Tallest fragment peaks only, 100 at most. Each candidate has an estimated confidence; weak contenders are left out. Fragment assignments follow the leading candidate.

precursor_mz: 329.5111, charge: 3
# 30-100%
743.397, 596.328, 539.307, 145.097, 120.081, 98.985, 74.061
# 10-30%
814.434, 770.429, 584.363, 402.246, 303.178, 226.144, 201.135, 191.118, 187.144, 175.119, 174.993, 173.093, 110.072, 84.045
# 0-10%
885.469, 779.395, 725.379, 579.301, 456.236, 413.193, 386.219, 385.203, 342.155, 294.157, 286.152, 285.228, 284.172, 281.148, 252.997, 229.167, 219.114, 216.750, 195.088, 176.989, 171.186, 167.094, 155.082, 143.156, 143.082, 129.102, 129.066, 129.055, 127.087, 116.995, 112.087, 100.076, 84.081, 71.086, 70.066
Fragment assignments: 175.12 y1 +R, 303.18 y2 +Q, 402.25 y3 +V, 539.31 y4 +H, 596.33 y5 +G, 743.40 y6 +F, 814.43 y7 +A, 885.47 y8 +A, 173.09 b2 +TA, 286.15 y2-17, 579.30 y5-17, 155.08 b2-18, 74.06 a1, 145.10 a2, 143.08 int AA, 167.09 int GH-28, 191.12 int AF-28, 195.09 int GH, 219.11 int AF, 294.16 int GHV, 342.16 int FGH, 413.19 int AFGH, 84.05 imm(Q-17), 110.07 imm(H), 112.09 imm(R-17), 120.08 imm(F)
Call: TAAFGHVQR
Est. probability: 99%
Runners-up: none
Elemental formula: C43H67N15O12
Precursor error: +2.1 ppm
Matched intensity: 73%
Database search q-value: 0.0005
Source protein: Oxygen-dependent coproporphyrinogen-III oxidase, mitochondrial (CPOX, P36551)
Protein positions: 90-98
Taxon: Homo sapiens
Measured neutral mass: 985.511 Da
Residues whose order the peaks leave open: none

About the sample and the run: The sample was sourced from Homo sapiens. Sample details: extract: MHC class I immunoprecipitated peptides. The peptides were analyzed without enzymatic digestion. The data come from orbitrap.